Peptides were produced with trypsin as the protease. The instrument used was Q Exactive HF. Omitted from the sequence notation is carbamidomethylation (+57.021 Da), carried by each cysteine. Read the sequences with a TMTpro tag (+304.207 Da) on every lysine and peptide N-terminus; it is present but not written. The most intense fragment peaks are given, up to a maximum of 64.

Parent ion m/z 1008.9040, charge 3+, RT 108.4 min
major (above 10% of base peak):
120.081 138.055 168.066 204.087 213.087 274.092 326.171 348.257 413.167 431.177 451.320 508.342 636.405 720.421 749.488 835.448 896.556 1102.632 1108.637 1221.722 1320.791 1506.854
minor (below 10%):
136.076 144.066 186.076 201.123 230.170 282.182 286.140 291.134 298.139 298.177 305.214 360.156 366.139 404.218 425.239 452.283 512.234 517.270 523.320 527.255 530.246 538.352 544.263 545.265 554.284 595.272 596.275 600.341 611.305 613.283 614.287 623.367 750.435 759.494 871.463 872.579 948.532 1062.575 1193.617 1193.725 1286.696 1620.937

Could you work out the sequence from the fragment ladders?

With m/z 1008.9040 and charge 3+, the precursor has a neutral mass of 3023.690 Da.

Reading from the C-terminal end, the y series starts at water plus a proton (19.018):
y1 451.320: +432.302 = K(+304.21)
y2 508.342: +57.022 = G
y3 623.367: +115.025 = possibly D
y4 720.421: +97.054 = P
y5 835.448: +115.027 = D
y6 948.532: +113.084 = L/I
y7 1062.575: +114.043 = N
y8 1193.617: +131.042 = M
Last y ion to whole peptide (MH+): 1831.08 = an unresolved gap

b series from the N-terminal end, starting value H+ (1.007):
b1 452.283: +451.276 = F with the terminal +304.21
b2 523.320: +71.037 = A
b3 636.405: +113.085 = L/I
b4 749.488: +113.083 = L/I
b5 896.556: +147.068 = F
b7 1108.637: +212.081 = maybe D + P; order not shown
b8 1221.722: +113.085 = L/I
b9 1320.791: +99.069 = V
b? 1506.854: +186.063 = maybe W, or A + D, or E + G; order not shown

b 1506.854 plus y 1193.617 differs from the neutral mass plus two protons by 325.23 = an unresolved gap

These singly charged ions give only part of the sequence: FALLF[212.081]LV[186.063][325.23]MNLDP[115.025]GK. Leu and Ile weigh the same, so both are written L.

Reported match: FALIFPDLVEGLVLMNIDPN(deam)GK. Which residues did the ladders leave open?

212.081: PD, 212.080 by calculation
186.063: EG, 186.064 by calculation
325.23: LVL, 325.237 by calculation
115.025: N(deam), 115.027 by calculation
Calculated mass 3023.690 Da; observed 3023.690 Da.

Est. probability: 99%
Fragment ions: 451.320: y1 | 508.342: y2 | 623.367: y3 | 720.421: y4 | 835.448: y5 | 948.532: y6 | 1062.575: y7 | 1193.617: y8 | 452.283: b1 | 523.320: b2 | 636.405: b3 | 749.488: b4 | 896.556: b5 | 1108.637: b7 | 1221.722: b8 | 1320.791: b9 | 1506.854: b11 | 1193.725: a8 | 213.087: internal-PD | 286.140: internal-VEG | 326.171: internal-PDL | 360.156: internal-FPD | 425.239: internal-PDLV | 554.284: internal-PDLVE | 611.305: internal-PDLVEG | 120.081: imm F | 305.214: intact tag